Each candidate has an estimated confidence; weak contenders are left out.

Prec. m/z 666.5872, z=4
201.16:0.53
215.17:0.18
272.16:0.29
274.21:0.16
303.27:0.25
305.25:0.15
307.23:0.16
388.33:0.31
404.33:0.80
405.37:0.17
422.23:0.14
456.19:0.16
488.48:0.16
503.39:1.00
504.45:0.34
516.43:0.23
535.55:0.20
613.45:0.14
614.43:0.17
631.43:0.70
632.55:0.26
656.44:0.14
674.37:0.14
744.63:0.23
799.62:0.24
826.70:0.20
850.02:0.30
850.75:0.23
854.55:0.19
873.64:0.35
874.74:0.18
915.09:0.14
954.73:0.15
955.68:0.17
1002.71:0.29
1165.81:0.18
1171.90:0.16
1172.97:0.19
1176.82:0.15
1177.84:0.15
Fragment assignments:
ion	m/z
b2	201.16
y2-NH3	215.17
b3	272.16
y3	303.27
y4	404.33
y4 iso1	405.37
y5	503.39
y5 iso1	504.45
y6-H2O	613.45
y6-NH3	614.43
y6	631.43
y6 iso1	632.55
b6-H2O	656.44
b6	674.37
y7	744.63
y11^2	799.62
y12^2	850.02
y8	873.64
y8 iso1	874.74
y9	1002.71
y10	1165.81
Suggested sequence: AEAESWYQTK[TMTpro]YEELQVTAGR, very high
Chemical formula: C112[13C]7H180N28[15N]2O39 | Mass error: -0.1 ppm | Matched intensity: 67% | Backbone bonds with an ion: 13 of 19 | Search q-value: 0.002 | Observed mass: 2662.320 Da | Residues the ladder does not order: A1-E2, E4-W6, Y7-Q8, A18-R20

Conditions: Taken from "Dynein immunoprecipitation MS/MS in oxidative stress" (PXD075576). Sample: Homo sapiens. Peptides were produced with trypsin as the protease. The mass spectrometer used was Orbitrap Eclipse, with HCD as the fragmentation method. Expect fragment mass errors of up to 0.5 m/z.